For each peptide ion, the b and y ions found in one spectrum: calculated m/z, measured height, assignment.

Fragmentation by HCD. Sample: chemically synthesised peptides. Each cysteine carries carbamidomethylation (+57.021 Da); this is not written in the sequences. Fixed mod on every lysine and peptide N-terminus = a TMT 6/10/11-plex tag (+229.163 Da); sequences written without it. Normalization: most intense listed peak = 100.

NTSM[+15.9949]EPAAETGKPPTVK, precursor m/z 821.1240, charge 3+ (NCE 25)
[344.213,6] (b1)
[376.276,12] (y1)
[385.752,20] (y5 2+)
[445.261,6] (b2)
[475.344,3] (y2)
[532.293,3] (b3)
[564.381,4] (y6 2+)
[576.392,2] (y3)
[592.892,9] (y7 2+)
[643.416,24] (y8 2+)
[673.445,6] (y4)
[679.328,2] (b4)
[707.937,5] (y9 2+)
[743.456,4] (y10 2+)
[770.497,79] (y5)
[808.371,14] (b5)
[827.501,23] (y12 2+)
[846.437,100] (b12 2+)
[892.022,4] (y13 2+)
[894.964,4] (b13 2+)
[965.540,2] (y14 2+)
[994.014,3] (b15 2+)
[1009.056,5] (y15 2+)
[1043.548,8] (b16 2+)
[1047.498,3] (b8)
[1059.579,5] (y16 2+)
[1176.540,7] (b9)
[1184.777,1] (y7)
[1277.588,2] (b10)
[1285.824,1] (y8)
[1691.867,2] (b12)

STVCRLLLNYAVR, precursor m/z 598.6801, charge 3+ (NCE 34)
[175.119,100] (y1)
[417.229,40] (b5 2+)
[517.318,40] (b3)
[622.331,40] (y5)
[643.876,60] (b9 2+)
[725.408,40] (b10 2+)
[735.415,20] (y6)
[760.926,80] (b11 2+)
[810.461,40] (b12 2+)

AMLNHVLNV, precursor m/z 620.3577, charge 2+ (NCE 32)
[232.129,4] (y2)
[345.213,2] (y3)
[398.720,100] (b5 2+)
[432.248,2] (b2)
[448.255,42] (b6 2+)
[504.797,14] (b7 2+)
[545.332,3] (b3)
[561.818,8] (b8 2+)
[659.375,33] (b4)
[796.434,11] (b5)
[895.502,3] (b6)

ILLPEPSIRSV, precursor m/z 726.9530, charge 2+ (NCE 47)
[118.086,1] (y1)
[205.118,5] (y2)
[343.254,100] (b1)
[361.219,7] (y3)
[456.338,64] (b2)
[474.303,4] (y4)
[561.336,2] (y5)
[569.422,35] (b3)
[658.388,28] (y6)
[795.518,9] (b5)
[884.484,9] (y8)
[979.603,1] (b7)
[997.568,3] (y9)
[1110.652,4] (y10)

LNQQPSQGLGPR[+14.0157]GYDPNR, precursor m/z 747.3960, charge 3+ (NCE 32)
[175.119,8] (y1)
[343.254,4] (b1)
[386.215,100] (y3)
[457.297,2] (b2)
[585.356,2] (b3)
[713.414,8] (b4)
[721.326,1] (y6)
[764.387,3] (y14 2+)
[927.987,66] (b15 2+)
[949.467,2] (y17 2+)
[1033.534,2] (b17 2+)